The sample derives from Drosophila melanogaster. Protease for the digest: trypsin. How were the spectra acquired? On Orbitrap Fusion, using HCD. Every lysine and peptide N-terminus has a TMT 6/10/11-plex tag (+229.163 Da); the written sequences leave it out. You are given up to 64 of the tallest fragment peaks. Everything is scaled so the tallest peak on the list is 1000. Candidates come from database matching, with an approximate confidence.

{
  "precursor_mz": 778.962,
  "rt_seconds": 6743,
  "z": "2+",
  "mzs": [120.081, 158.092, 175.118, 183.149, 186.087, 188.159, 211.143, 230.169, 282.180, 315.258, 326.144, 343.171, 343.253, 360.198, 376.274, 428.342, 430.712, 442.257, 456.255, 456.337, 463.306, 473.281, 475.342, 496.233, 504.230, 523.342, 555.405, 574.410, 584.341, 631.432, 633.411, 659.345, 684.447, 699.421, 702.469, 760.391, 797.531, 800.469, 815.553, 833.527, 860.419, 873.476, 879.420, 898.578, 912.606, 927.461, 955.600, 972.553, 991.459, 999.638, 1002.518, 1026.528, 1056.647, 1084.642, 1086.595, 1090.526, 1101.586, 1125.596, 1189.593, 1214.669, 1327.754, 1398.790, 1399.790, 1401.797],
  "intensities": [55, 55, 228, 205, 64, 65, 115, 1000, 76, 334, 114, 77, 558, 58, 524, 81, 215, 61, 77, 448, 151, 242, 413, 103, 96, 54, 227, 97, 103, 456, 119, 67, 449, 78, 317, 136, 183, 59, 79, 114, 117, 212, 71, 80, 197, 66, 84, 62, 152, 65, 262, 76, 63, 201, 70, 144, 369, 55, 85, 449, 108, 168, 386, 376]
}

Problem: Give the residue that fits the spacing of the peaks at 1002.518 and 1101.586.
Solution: That is a gap of 99.068, so it matches valine (V) (residue mass 99.068).

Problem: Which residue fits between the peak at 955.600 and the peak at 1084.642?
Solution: The interval measures 129.042 and matches glutamate (E), residue mass 129.043.

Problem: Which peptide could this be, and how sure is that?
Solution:
1. LLVEITGELGQR	0.99

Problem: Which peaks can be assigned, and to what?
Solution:
y1-NH3+	158.092
y1+	175.118
internal-GQ	186.087
cleaved tag	230.169
a1+	315.258
y3-NH3+	343.171
b1+	343.253
y3+	360.198
a2+	428.342
y4-NH3+	456.255
b2+	456.337
y4+	473.281
b3+	555.405
y6+	659.345
b4+	684.447
y7+	760.391
b5+	797.531
y8+	873.476
b6+	898.578
b7+	955.600
y9+	1002.518
a8+	1056.647
b8+	1084.642
y10+	1101.586
y11+	1214.669

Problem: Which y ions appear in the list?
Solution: y1, y3, y4, y6, y7, y8, y9, y10 and y11.